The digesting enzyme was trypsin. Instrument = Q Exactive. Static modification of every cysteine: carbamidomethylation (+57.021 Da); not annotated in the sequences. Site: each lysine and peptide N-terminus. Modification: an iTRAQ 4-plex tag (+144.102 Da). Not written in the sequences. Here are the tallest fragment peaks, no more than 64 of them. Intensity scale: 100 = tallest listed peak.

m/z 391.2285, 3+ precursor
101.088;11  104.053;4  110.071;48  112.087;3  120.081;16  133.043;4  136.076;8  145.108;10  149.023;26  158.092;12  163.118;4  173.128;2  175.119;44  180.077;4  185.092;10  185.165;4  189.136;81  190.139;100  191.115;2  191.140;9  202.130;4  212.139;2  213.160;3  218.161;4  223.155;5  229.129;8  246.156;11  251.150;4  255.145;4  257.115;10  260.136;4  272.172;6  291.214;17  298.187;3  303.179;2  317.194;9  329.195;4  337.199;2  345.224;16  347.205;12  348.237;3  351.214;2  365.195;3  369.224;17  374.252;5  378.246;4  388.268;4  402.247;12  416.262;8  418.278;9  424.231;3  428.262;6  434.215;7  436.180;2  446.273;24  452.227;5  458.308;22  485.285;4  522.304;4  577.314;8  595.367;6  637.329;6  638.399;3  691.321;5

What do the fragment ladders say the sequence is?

The uncharged mass of the precursor at m/z 391.2285 (3+) is 1170.664 Da.

y ladder, starting at 19.018 for water plus a proton, read from the C-terminus:
y1 175.119: +156.101 = R
y3 345.224: +170.105 = a mass that would fit A + V, or G + L/I
y4 458.308: +113.084 = L/I
y5 595.367: +137.059 = H
What is left from the last y ion to MH+: 576.30 = a gap, left open

b ladder as read from the N-terminus, with a proton (1.007) as the base:
b1 246.156: +245.149 = T with the terminal +144.10
b2 347.205: +101.049 = T
b3 446.273: +99.068 = V
b4 577.314: +131.041 = M

Reading, N- to C-terminus: TTVMHL<gap 170.105>R (unresolved stretches are given as masses). Mass does not tell L from I, so L stands for either.

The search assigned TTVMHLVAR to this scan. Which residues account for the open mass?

170.105: VA, 170.106 by calculation
Peptide mass: 1170.666 Da (calculated).

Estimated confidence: 0.99
Assigned peaks:
immonium H	110.071
y1	175.119
b3	446.273
y4	458.308
y3	345.224
b2	347.205
y1-NH3	158.092
b1	246.156
intact tag	145.108
a3	418.278
y2-NH3	229.129
b4	577.314
y5	595.367
b3-H2O	428.262
immonium M	104.053
b2-H2O	329.195
a1	218.161
y5^2+	298.187
immonium R-NH3	112.087